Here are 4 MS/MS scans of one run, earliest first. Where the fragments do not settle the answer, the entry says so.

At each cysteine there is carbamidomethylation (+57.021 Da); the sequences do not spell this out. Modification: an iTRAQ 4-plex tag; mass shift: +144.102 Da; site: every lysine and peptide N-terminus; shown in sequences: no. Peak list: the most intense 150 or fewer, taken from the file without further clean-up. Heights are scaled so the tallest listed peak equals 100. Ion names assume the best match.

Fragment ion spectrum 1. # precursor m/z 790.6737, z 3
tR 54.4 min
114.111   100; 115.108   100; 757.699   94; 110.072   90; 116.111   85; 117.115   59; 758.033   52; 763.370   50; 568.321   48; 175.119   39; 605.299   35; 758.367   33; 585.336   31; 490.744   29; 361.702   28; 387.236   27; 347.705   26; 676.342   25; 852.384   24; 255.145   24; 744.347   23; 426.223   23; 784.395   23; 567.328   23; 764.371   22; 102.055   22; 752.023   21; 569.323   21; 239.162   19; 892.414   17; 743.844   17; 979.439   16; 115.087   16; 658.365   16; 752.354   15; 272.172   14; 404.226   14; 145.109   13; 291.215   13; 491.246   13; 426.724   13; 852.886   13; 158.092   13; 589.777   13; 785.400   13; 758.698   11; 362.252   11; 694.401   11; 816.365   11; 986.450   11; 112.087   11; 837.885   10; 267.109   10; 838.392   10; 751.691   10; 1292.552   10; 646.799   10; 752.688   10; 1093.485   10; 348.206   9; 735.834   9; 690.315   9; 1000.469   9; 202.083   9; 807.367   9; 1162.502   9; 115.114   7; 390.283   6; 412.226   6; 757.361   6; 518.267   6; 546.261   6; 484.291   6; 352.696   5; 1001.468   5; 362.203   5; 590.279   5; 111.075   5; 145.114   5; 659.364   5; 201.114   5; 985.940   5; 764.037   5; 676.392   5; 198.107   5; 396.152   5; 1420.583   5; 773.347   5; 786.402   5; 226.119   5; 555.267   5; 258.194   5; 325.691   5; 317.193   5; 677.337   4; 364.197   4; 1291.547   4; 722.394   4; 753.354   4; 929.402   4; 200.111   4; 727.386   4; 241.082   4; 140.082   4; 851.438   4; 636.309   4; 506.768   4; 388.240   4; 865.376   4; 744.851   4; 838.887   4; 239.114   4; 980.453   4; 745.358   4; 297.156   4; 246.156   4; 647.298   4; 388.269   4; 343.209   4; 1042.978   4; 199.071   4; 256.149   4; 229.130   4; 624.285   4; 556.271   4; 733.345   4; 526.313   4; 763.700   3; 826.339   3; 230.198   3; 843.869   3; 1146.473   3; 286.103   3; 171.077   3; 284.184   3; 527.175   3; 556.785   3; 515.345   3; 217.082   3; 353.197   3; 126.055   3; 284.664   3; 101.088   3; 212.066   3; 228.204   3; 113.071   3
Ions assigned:
102.055  E immonium
110.072  H immonium
111.075  H immonium isotope
112.087  R-NH3 immonium
114.111  reporter ion
115.108  reporter ion
115.114  reporter ion
116.111  reporter ion
117.115  reporter ion
145.109  tag ion
158.092  y1-NH3
175.119  y1
199.071  SE-H2O internal
202.083  NS internal
217.082  SE internal
229.130  y2-NH3
230.198  a1
239.114  TH internal
246.156  y2
258.194  b1
267.109  HE internal
317.193  y3
352.696  b5-H2O++
353.197  b5-H2O++ isotope
361.702  b5++
362.203  b5++ isotope
387.236  b2
388.240  b2 isotope
396.152  HEE internal
404.226  y4
426.223  b6++
426.724  b6++ isotope
484.291  b3
490.744  b7++
491.246  b7++ isotope
518.267  y5
546.261  b8-H2O++
555.267  b8++
567.328  b4-H2O
585.336  b4
589.777  b9-H3PO4++
590.279  b9-H3PO4++ isotope
605.299  y6
646.799  b10-H3PO4++
647.298  b10-H3PO4++ isotope
676.342  y7
690.315  b11-H3PO4++
694.401  a5
722.394  b5
763.370  y8
764.371  y8 isotope
851.438  b6
892.414  y9
979.439  y10
1093.485  y11
1162.502  y12-H3PO4
1291.547  y13-H3PO4
1292.552  y13-H3PO4 isotope
1420.583  y14-H3PO4
Best hit: LEPTHEEES[Phospho]NSESASNSAAR via the M+1 peak (prob. 0.99)

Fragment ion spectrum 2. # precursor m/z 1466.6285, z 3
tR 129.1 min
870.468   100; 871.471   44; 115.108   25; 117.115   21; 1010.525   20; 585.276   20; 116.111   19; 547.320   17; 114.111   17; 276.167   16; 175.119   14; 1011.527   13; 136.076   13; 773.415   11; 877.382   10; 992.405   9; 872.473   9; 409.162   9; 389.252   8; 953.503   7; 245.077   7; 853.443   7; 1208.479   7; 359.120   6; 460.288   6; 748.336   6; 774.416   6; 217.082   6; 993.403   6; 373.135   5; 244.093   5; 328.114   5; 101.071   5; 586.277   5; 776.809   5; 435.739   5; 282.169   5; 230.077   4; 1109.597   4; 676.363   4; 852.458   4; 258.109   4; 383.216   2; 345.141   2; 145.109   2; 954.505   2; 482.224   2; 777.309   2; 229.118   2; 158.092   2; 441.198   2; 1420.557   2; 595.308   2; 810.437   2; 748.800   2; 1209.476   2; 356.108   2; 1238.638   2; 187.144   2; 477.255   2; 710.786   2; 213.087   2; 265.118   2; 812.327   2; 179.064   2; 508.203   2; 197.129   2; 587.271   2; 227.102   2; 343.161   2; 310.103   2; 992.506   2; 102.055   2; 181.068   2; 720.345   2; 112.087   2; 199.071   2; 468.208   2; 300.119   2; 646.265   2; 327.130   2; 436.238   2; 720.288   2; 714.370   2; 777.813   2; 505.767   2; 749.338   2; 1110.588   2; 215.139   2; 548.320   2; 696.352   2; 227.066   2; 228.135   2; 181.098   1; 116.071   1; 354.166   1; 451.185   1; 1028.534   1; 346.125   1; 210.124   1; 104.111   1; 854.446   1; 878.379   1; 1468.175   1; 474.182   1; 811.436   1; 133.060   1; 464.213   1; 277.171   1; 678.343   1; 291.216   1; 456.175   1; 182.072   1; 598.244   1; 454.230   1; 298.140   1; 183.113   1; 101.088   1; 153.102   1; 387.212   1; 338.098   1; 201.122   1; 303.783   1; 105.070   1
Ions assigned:
101.071  Q immonium
102.055  E immonium
112.087  R-NH3 immonium
114.111  reporter ion
115.108  reporter ion
116.111  reporter ion
117.115  reporter ion
136.076  Y immonium
145.109  tag ion
158.092  y1-NH3
175.119  y1
187.144  TL-CO internal
197.129  TL-H2O internal
199.071  DT-H2O internal
201.122  LD-CO internal
215.139  TL internal
217.082  DT internal
227.066  ED-H2O internal
227.102  PE internal
228.135  LN internal
229.118  LD internal
230.077  ND internal
244.093  DQ internal
245.077  ED internal
258.109  QE internal
265.118  YT internal
276.167  y2
277.171  y2 isotope
282.169  b1
327.130  TDQ-H2O internal
328.114  EDT-H2O internal
343.161  LND internal
345.141  TDQ internal
346.125  EDT internal
359.120  NDE internal
373.135  DQE internal
383.216  b2
387.212  y7++
389.252  y3
435.739  y8++
436.238  y8++ isotope
451.185  AYTD internal
460.288  y4
474.182  TDQE internal
477.255  y9-H3PO4++
482.224  PPESA internal
505.767  y10-H3PO4++
508.203  YTDQ internal
547.320  y5
548.320  y5 isotope
585.276  b4
586.277  b4 isotope
595.308  PPESAI internal
646.265  b10-H2O++
676.363  y6
710.786  b11-H2O++
720.345  a5
748.336  b5
749.338  b5 isotope
773.415  y7
774.416  y7 isotope
776.809  b13++
777.309  b13++ isotope
777.813  b13++ 2nd isotope
812.327  b14++
852.458  y8-H2O
853.443  y8-NH3
854.446  y8-NH3 isotope
870.468  y8
871.471  y8 isotope
872.473  y8 2nd isotope
877.382  b6
878.379  b6 isotope
953.503  y9-H3PO4
954.505  y9-H3PO4 isotope
992.405  b7
993.403  b7 isotope
1010.525  y10-H3PO4
1011.527  y10-H3PO4 isotope
1109.597  y11-H3PO4
1208.479  b9
1209.476  b9 isotope
1238.638  y12-H3PO4
1420.557  b11-H2O
Best hit: HTSDYEDTDTEGGAYTDQELDETLNDEVGT[Phospho]PPESAITR via the M+2 peak (prob. 0.99)

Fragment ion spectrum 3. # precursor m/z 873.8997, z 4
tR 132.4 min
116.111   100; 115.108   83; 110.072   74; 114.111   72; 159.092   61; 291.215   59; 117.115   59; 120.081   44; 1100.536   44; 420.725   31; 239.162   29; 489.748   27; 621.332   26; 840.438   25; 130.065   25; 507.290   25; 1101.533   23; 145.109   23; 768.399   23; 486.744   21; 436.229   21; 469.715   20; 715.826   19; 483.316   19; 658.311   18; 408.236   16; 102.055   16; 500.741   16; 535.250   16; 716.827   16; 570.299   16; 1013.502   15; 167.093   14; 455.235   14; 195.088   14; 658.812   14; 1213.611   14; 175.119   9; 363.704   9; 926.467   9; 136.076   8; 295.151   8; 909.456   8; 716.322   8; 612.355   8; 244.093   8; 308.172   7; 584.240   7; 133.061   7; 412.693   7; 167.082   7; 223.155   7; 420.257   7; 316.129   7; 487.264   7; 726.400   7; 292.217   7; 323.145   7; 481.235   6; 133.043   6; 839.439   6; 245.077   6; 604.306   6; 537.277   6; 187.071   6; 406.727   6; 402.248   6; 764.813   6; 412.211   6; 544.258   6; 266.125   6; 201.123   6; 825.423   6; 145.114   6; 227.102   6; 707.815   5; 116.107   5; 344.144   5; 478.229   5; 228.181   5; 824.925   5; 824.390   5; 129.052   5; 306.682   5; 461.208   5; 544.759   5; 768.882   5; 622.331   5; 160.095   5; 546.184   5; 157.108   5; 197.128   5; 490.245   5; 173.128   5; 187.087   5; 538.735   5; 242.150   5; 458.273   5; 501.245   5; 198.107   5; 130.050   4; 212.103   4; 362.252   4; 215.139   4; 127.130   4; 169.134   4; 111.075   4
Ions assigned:
102.055  E immonium
110.072  H immonium
111.075  H immonium isotope
114.111  reporter ion
115.108  reporter ion
116.107  reporter ion
116.111  reporter ion
117.115  reporter ion
120.081  F immonium
133.043  C(cam) immonium
145.109  tag ion
159.092  W immonium
160.095  W immonium isotope
167.093  GH-CO internal
173.128  SL-CO internal
195.088  GH internal
201.123  SL internal
242.150  IGA internal
244.093  EN internal
266.125  AGH internal
291.215  y1
292.217  y1 isotope
306.682  b4-H3PO4++
308.172  GHL internal
316.129  WE internal
323.145  GAGH internal
344.144  LDD internal
363.704  b5-H3PO4++
402.248  y2-H2O
412.693  b5++
420.257  y2
420.725  b6-H3PO4++
469.715  b6++
483.316  b3-H3PO4
500.741  b7-H3PO4++
501.245  b7-H3PO4++ isotope
507.290  y3
544.258  b8-H3PO4++
544.759  b8-H3PO4++ isotope
546.184  DDWE internal
584.240  b8-H2O++
604.306  y4-NH3
612.355  b4-H3PO4
621.332  y4
622.331  y4 isotope
658.311  b10-H3PO4++
658.812  b10-H3PO4++ isotope
715.826  b11-H3PO4++
716.322  b11-H3PO4++ isotope
726.400  b5-H3PO4
764.813  b11++
768.399  y5
824.925  y15++
825.423  y15++ isotope
839.439  y6
840.438  b6-H3PO4
926.467  y7
1013.502  y8
1100.536  y9
1101.533  y9 isotope
1213.611  y10
Best hit: RLS[Phospho]ENNCSLDDWEIGAGHLSSSAFNSEK via the M+1 peak (prob. 0.99)

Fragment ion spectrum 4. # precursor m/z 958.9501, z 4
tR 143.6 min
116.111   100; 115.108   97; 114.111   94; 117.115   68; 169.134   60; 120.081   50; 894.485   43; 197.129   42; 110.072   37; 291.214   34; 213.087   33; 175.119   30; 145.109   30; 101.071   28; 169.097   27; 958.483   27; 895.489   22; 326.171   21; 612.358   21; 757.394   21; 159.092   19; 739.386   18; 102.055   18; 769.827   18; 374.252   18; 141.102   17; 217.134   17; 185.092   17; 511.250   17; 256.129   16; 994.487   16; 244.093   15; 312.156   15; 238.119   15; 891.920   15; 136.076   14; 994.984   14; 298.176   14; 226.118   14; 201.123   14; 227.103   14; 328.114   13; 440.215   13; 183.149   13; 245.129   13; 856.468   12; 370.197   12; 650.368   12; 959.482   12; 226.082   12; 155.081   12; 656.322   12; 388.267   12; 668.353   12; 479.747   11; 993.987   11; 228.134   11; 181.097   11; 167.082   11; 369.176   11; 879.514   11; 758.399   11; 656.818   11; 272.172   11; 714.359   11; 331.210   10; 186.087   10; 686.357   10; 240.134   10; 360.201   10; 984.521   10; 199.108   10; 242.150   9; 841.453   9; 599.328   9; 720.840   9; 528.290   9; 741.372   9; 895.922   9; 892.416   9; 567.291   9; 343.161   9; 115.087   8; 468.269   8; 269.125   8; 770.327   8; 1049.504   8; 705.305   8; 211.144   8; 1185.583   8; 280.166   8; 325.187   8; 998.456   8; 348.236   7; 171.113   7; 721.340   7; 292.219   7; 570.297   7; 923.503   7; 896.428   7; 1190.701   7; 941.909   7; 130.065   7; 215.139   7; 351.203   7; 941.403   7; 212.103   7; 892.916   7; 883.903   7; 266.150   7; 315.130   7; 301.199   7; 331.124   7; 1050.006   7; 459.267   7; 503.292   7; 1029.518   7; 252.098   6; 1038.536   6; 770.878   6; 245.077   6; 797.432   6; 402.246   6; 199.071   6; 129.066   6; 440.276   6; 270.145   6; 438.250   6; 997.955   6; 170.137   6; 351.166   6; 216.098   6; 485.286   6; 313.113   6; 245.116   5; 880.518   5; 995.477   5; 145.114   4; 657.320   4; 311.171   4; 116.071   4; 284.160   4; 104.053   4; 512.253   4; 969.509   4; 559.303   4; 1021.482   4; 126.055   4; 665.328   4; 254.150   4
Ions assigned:
101.071  Q immonium
102.055  E immonium
104.053  M immonium
114.111  reporter ion
115.108  reporter ion
116.111  reporter ion
117.115  reporter ion
120.081  F immonium
145.109  tag ion
272.172  b3++
291.214  y1
292.219  y1 isotope
374.252  y2-CH4SO
438.250  y2
479.747  y6++
503.292  y3-CH4SO
511.250  b7++
567.291  y3
570.297  b9-H3PO4++
612.358  b4-H3PO4
656.322  b11-H3PO4++
656.818  b11-H3PO4++ isotope
657.320  b11-H3PO4++ 2nd isotope
705.305  b11++
714.359  y4
720.840  b12-H3PO4++
721.340  b12-H3PO4++ isotope
769.827  b12++
770.327  b12++ isotope
797.432  y5-CH4SO
891.920  b15-H3PO4++
892.416  b15-H3PO4++ isotope
892.916  b15-H3PO4++ 2nd isotope
894.485  y6-CH4SO
895.489  y6-CH4SO isotope
923.503  b7-H3PO4
997.955  b17-H3PO4++
998.456  b17-H3PO4++ isotope
1021.482  b7
1029.518  y7
Best hit: LERS[Phospho]PVDESGDEVQDPDVPVENATAPFFEM[Oxidation]K via the M+1 peak (prob. 0.75); else LERS[Phospho]PVDESGDEVQDPDVPVEN[Deamidated]ATAPFFEM[Oxidation]K (prob. 0.10)

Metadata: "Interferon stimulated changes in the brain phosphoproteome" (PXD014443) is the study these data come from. Organism of origin: Mus musculus. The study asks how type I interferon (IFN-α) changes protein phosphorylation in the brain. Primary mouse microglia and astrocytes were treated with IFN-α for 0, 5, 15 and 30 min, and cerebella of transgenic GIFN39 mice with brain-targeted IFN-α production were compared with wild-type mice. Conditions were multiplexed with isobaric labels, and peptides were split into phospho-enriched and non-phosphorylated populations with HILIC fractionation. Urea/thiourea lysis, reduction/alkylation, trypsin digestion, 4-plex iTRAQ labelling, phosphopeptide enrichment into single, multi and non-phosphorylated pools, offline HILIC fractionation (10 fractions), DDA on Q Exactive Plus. Sample details: material: primary astrocytes; extract: singly phosphorylated peptides; fraction: 2. Digestion was done with trypsin.